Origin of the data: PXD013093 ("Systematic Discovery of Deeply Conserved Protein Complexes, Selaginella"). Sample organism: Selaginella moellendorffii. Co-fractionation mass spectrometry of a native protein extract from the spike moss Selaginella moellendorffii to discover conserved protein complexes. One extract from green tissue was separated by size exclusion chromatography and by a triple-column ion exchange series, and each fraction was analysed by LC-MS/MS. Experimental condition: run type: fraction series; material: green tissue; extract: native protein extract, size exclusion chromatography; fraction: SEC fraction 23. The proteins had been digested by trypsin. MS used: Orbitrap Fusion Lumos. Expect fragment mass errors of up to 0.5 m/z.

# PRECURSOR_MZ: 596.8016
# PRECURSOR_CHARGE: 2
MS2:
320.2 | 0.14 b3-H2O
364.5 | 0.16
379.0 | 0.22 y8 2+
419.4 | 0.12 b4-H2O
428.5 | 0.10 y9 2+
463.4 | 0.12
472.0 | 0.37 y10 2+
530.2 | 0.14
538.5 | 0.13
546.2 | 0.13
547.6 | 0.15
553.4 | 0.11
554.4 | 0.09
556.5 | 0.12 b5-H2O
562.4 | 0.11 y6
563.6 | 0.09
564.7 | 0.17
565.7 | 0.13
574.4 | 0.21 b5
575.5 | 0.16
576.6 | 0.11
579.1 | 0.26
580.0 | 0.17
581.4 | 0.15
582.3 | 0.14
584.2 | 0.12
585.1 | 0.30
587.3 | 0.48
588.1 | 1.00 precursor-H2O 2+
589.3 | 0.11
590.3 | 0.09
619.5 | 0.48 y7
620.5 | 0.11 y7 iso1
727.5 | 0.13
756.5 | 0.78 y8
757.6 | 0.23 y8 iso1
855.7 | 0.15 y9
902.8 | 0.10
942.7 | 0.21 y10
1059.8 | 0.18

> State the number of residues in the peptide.
It contains 12 residues.

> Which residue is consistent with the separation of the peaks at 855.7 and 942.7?
The residue matching the gap of 87.0 is serine (S), residue mass 87.0.

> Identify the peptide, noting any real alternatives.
{"SYSVHGSALGSK": "confident"}